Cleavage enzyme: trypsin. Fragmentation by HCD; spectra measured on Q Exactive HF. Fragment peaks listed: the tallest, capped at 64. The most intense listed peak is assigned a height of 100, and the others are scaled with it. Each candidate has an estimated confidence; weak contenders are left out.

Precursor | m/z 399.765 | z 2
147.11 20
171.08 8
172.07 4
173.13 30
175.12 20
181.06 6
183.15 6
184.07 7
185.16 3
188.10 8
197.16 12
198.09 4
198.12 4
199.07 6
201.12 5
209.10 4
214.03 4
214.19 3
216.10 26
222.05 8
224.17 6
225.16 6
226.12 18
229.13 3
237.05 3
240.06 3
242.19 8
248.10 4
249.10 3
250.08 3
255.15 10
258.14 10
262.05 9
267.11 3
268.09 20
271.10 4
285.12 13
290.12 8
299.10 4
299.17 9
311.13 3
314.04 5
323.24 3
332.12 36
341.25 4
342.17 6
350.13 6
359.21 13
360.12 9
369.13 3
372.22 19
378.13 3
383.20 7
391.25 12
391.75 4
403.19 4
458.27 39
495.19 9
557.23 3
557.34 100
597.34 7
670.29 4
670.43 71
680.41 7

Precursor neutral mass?
797.515 Da, where the mass equals 2 times (m/z − 1.00728).

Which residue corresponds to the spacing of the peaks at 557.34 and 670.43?
A residue mass of 113.08, that of leucine or isoleucine (L/I), matches the observed gap of 113.09.

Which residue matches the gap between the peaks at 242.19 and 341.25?
Measured gap 99.06 versus residue mass 99.07: a match to valine (V).

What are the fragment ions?
175.12 y1+ +R; 359.21 y3+ +SP; 458.27 y4+ +V; 557.34 y5+ +V; 670.43 y6+ +L; 242.19 b2+ +KL; 341.25 b3+ +V; 255.15 y2-NH3+; 342.17 y3-NH3+; 224.17 b2-H2O+; 225.16 b2-NH3+; 323.24 b3-H2O+; 214.19 a2+; 391.25 parent-NH3++

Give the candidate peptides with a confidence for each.
KLVVSPR - 0.98

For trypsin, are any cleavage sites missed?
The number of missed sites is 1: after K1.

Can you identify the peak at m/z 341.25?
Identity of m/z 341.25: b3+ - the first 3 residues (KLV), charge 1+.

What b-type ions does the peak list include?
b2 and b3.